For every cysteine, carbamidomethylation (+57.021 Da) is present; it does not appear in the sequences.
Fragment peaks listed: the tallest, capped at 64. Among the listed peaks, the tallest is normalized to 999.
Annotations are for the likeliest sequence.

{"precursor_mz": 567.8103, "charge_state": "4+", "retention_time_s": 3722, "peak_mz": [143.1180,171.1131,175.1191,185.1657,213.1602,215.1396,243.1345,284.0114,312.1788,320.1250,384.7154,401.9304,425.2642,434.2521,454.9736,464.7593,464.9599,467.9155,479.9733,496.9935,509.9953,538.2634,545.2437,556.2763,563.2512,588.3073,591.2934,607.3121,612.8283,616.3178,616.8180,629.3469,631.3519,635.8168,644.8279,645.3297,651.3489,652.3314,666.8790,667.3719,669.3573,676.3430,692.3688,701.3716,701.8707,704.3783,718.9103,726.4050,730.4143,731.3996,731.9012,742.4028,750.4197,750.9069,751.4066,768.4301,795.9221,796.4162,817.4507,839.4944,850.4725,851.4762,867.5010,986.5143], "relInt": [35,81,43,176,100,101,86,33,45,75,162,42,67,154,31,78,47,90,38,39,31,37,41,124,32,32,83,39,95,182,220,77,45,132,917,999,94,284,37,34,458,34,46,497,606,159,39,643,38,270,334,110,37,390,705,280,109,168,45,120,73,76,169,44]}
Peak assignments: 175.1191 is y1 | 312.1788 is y2 | 425.2642 is y3 | 629.3469 is y5 | 726.4050 is y6 | 839.4944 is y7 | 986.5143 is y8 | 616.3178 is y11++ | 644.8279 is y12++ | 701.3716 is y13++ | 467.9155 is y13+++ | 750.9069 is y14++ | 556.2763 is b5 | 669.3573 is b6 | 768.4301 is b7 | 867.5010 is b8 | 607.3121 is y11-H2O++ | 612.8283 is y12-CH4SO++ | 635.8168 is y12-H2O++ | 692.3688 is y13-H2O++ | 718.9103 is y14-CH4SO++ | 742.4028 is y14-NH3++ | 538.2634 is b5-H2O | 651.3489 is b6-H2O | 652.3314 is b6-NH3 | 750.4197 is b7-H2O | 751.4066 is b7-NH3 | 850.4725 is b8-NH3 | 143.1180 is int IG-CO | 171.1131 is int IG | 185.1657 is int LV-CO | 213.1602 is int LV | 616.8180 is y11++ isotope | 645.3297 is y12++ isotope | 701.8707 is y13++ isotope | 851.4762 is b8-NH3 isotope
Sequence: QLAENLVVIGGTSM[+15.9949]LPGFLHR
Confidence: 0.99
Modified residues: oxidation on M14
Elemental formula: C101H166N28O29S
Calculated mass: 2267.2096 Da
Error: +1.1 ppm
Matched intensity: 77%
Stretches of unproven order: Q1-N5, G11-S13, G17-F18

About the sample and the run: Species sampled: Homo sapiens. Peptides were produced with trypsin as the protease. The peptide ions were fragmented by HCD.